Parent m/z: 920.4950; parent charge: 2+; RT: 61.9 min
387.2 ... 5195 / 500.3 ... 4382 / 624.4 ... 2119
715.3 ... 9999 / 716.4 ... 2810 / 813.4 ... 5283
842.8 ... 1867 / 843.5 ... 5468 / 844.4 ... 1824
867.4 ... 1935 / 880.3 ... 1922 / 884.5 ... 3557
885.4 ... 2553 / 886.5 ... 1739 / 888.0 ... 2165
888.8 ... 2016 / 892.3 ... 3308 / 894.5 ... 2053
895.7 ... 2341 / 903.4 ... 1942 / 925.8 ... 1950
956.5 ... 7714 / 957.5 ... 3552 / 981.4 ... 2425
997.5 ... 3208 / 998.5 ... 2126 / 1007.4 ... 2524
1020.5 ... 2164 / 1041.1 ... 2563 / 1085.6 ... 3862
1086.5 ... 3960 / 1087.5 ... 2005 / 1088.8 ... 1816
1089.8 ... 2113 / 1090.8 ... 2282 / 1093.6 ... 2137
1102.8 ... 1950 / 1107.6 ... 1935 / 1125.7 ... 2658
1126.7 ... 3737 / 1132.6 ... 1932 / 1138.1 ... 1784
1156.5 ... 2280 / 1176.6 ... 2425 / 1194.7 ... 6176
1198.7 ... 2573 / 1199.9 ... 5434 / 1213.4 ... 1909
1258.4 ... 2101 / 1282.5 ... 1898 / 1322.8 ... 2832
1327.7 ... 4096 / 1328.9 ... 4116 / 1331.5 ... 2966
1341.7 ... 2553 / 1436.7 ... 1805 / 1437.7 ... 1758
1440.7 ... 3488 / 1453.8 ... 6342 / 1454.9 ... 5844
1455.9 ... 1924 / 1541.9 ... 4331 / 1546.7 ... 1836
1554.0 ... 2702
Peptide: TLQGLEIELQSQLSM[Oxidation]K[Label:13C(6)]
Confidence in the match: 70%
Next best: TIQGLEIELQSQLSM[Oxidation]K[Label:13C(6)] 25%
The I/L forms fit the peaks equally well.
Measured neutral mass: 1838.975 Da
Interpreted peaks for the first candidate: {"387.2": "y3", "500.3": "y4", "715.3": "y6", "843.5": "y7", "956.5": "y8", "1085.6": "y9", "1198.7": "y10", "1327.7": "y11", "1440.7": "y12", "813.4": "y14 2+", "884.5": "b8", "997.5": "b9", "1125.7": "b10", "1453.8": "b13", "624.4": "b6-H2O", "867.4": "b8-NH3", "1107.6": "b10-H2O", "1436.7": "b13-NH3", "716.4": "y6 isotope", "844.4": "y7 isotope", "885.4": "b8 isotope", "957.5": "y8 isotope", "998.5": "b9 isotope", "1328.9": "y11 isotope", "1437.7": "b13-NH3 isotope", "1454.9": "b13 isotope"}

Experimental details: The sample material stems from Mus musculus. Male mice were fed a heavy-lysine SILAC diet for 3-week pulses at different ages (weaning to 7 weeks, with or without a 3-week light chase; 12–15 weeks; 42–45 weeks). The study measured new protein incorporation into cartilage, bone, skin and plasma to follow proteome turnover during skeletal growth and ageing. Recorded for this sample: treatment: pulsed SILAC heavy lysine diet. The protease here was trypsin. Fragmentation: CID. Fragments were measured at unit resolution, so match them within 0.5 m/z.